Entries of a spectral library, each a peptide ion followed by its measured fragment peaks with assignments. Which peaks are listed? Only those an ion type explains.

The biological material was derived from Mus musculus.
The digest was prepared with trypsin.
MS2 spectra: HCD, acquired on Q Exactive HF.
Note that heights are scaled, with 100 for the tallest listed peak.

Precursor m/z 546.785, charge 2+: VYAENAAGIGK
129.10 7 y1-H2O
136.08 100 Y immonium
147.11 5 y1
158.09 6 internal NA-CO
173.09 4 internal AE-CO
186.09 13 internal NA
200.10 4 internal AAG
201.09 5 internal AE
204.13 16 y2
207.11 8 internal YA-CO
235.11 6 internal YA
235.14 76 a2
263.14 27 b2
314.15 4 internal NAAG
315.13 6 internal AEN
317.22 5 y3
334.17 5 b3
374.24 17 y4
445.27 12 y5
516.31 8 y6
630.35 17 y7
759.39 23 y8
830.43 59 y9
993.49 17 y10
Conf.: secure, 99%

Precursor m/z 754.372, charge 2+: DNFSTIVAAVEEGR
120.08 100 F immonium
175.12 27 y1
187.14 12 internal TI-CO
201.12 26 internal VE-CO
202.08 15 a2
215.14 15 internal TI
229.12 16 internal VE
230.08 87 b2
232.14 13 y2
360.12 11 b3-NH3
361.18 13 y3
377.14 15 b3
446.17 11 b4-H2O
490.23 17 y4
660.33 20 y6
731.37 64 y7
830.43 97 y8
943.52 41 y9
1044.56 25 y10
1131.60 29 y11
Conf.: secure, 99%